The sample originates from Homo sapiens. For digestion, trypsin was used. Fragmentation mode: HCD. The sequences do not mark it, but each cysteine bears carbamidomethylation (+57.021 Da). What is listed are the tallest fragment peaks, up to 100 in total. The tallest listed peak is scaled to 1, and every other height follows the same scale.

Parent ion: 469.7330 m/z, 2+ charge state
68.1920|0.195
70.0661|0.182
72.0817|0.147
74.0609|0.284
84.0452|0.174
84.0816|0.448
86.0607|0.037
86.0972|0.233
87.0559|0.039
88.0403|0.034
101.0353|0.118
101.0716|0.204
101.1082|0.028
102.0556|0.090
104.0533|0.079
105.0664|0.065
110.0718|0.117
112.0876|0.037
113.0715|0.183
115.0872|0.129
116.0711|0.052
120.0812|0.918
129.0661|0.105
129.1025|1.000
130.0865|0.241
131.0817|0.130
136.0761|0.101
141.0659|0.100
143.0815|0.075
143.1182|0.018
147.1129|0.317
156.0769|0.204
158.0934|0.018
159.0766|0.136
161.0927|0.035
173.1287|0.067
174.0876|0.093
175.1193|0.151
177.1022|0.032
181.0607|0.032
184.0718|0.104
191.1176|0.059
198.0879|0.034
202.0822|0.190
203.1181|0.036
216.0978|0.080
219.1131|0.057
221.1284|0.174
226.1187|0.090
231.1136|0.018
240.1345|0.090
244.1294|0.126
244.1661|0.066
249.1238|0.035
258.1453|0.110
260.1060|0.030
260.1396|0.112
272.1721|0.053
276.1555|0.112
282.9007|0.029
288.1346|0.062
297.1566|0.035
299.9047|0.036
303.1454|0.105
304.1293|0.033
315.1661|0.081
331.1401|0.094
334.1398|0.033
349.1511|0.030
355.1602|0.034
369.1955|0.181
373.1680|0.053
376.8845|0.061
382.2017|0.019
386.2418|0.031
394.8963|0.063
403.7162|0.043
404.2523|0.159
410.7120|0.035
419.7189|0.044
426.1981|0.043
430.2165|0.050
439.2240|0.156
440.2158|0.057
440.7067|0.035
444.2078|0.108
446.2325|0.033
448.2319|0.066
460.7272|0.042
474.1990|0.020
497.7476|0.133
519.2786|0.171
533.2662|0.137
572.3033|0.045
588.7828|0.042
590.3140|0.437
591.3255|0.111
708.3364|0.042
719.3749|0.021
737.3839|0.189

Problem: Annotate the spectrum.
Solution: 147.1129 y(1) +K, 276.1555 y(2) +E, 404.2523 y(3) +K, 519.2786 y(4) +D, 260.1396 y(4)^2, 590.3140 y(5) +A, 737.3839 y(6) +F, 369.1955 y(6)^2, 419.7189 y(7)^2 +T, 101.0353 b(1) +[+43.0058]-G, 202.0822 b(2) +T, 349.1511 b(3) +F, 129.1025 y(1)-H2O, 130.0865 y(1)-NH3, 258.1453 y(2)-H2O, 386.2418 y(3)-H2O, 572.3033 y(5)-H2O, 719.3749 y(6)-H2O, 410.7120 y(7)-H2O^2, 184.0718 b(2)-H2O, 331.1401 b(3)-H2O, 174.0876 a(2), 460.7272 parent-H2O^2, 315.1661 int ADK, 334.1398 int FAD, 444.2078 int ADKE, 74.0609 imm. T, 84.0452 imm. E-H2O, 84.0816 imm. K-NH3, 88.0403 imm. D, 101.1082 imm. K, 102.0556 imm. E, 120.0812 imm. F

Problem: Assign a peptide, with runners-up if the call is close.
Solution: [+43.0058]-GTFADKEK
Confidence: 99%

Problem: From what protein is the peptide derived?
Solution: U2 small nuclear ribonucleoprotein B'' (SNRPB2, P08579), residues 96 to 103.

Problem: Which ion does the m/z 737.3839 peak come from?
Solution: The ion at m/z 737.3839 is y(6), corresponding to the last 6 residues (FADKEK), charge 1+.